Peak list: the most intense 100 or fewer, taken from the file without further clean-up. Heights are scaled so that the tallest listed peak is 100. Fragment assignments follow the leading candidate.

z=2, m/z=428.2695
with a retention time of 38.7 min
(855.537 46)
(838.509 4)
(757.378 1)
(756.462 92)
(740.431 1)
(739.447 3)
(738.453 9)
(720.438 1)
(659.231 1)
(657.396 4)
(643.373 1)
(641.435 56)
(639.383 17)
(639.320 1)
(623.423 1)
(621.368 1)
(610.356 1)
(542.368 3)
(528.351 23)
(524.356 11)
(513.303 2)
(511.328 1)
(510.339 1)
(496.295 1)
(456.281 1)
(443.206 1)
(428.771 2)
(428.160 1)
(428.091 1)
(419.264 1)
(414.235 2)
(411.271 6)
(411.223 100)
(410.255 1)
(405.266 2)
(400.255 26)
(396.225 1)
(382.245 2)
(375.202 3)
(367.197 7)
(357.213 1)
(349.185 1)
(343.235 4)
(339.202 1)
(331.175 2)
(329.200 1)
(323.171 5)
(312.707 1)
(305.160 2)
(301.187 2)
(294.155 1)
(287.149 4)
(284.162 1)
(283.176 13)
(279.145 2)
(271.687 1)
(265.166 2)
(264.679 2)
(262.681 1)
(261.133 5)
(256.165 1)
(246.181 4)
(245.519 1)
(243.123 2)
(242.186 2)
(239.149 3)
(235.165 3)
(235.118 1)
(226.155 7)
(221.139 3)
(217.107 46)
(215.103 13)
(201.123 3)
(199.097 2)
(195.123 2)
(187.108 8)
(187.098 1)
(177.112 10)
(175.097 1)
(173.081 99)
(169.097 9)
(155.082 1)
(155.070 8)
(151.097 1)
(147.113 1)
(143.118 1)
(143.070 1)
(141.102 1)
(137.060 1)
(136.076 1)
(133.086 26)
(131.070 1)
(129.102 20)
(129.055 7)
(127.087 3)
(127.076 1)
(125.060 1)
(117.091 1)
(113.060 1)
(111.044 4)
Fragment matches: y2+ 246.181; y3+ 343.235; y4+ 400.255; y5+ 528.351; y5++ 264.679; y6+ 641.435; y7+ 756.462; b2+ 215.103; b4+ 456.281; b5+ 513.303; b6+ 610.356; b7+ 738.453; y4-H2O+ 382.245; y5-NH3+ 511.328; y5-NH3++ 256.165; y6-NH3++ 312.707; b7-H2O+ 720.438; a2+ 187.108; parent-H2O++ 419.264; int KGP 283.176; int DIK 357.213; int KGPK 411.271; int DIKG 414.235
Ranked matches: {"VDIKGPKV": 0.50, "VDLKGPKV": 0.50}
Measured neutral mass: 854.524 Da

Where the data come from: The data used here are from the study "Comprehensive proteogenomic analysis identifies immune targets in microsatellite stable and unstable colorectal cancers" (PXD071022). Sampled organism(s): Homo sapiens. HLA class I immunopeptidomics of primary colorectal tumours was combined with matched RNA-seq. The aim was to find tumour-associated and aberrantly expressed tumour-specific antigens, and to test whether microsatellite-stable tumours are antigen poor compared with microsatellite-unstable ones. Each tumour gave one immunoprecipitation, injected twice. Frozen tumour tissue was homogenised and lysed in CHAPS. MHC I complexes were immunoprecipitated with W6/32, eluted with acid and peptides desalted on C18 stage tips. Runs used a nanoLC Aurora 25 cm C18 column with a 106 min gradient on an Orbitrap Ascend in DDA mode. Sample details: material: primary tumor tissue (colon); clinical group: colorectal adenocarcinoma; extract: HLA class I peptides (W6/32 immunoprecipitation). Sample preparation did not include digestion with a protease. Source instrument: Orbitrap Ascend.